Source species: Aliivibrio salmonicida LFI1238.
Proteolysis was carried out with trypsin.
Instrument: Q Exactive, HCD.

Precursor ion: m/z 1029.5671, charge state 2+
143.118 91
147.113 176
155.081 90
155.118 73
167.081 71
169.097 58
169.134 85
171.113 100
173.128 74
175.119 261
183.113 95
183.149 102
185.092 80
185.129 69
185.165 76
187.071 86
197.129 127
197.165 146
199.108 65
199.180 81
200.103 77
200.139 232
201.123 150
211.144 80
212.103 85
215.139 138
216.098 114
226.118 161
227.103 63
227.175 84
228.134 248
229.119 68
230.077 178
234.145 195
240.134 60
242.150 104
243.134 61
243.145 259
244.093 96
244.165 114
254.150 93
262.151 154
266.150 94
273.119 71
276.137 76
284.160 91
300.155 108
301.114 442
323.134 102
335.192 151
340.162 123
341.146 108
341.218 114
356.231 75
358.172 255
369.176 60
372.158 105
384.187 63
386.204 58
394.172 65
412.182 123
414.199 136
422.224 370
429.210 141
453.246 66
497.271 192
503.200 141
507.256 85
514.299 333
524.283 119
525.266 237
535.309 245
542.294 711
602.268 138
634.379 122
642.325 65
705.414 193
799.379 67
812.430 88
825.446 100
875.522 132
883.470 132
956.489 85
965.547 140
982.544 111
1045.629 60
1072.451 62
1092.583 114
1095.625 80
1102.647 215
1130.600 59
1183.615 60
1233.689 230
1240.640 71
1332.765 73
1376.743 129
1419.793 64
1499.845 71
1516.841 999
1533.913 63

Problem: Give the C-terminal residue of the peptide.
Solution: Lysine (K)

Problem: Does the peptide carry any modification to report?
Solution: None to report.

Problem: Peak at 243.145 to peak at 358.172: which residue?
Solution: The difference is 115.027, which corresponds to aspartate (D), residue mass 115.027.

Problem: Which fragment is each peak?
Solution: y1 at 147.113; y2 at 234.145; y3 at 335.192; y4 at 422.224; y5 at 535.309; y6 at 634.379; y7 at 705.414; y9 at 875.522; y11 at 1045.629; y12 at 1102.647; y13 at 1233.689; y14 at 1332.765; y15 at 1419.793; y16 at 1516.841; b2 at 243.145; b3 at 358.172; b4 at 429.210; b5 at 542.294; b8 at 825.446; b9 at 956.489; b10^2 at 507.256; b12 at 1183.615; b13 at 1240.640; b2-NH3 at 226.118; b3-H2O at 340.162; b3-NH3 at 341.146; b4-NH3 at 412.182; b5-H2O at 524.283; b5-NH3 at 525.266; a5 at 514.299; GL-CO internal at 143.118; PS-H2O internal at 167.081; GL internal at 171.113; IS-CO internal at 173.128; IS-H2O internal at 183.113; LP-CO internal at 183.149; PS internal at 185.092; AL internal at 185.129; DA internal at 187.071; IS internal at 201.123; LP internal at 211.144; GGL internal at 228.134; ND internal at 230.077; GIA internal at 242.150; PSV-H2O internal at 266.150; PSV internal at 284.160; DAL internal at 300.155; NDA internal at 301.114; GLGI internal at 341.218; NDAL internal at 414.199

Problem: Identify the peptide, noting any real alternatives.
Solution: KNDALPSVMGGLGIAVISTSK
Est. probability: 0.98

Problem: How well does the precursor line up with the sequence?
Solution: The computed m/z is 1029.5668; the error is therefore +0.3 ppm.

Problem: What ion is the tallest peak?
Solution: The signal at m/z 1516.841 corresponds to y16, namely the last 16 residues (PSVMGGLGIAVISTSK), charge 1+.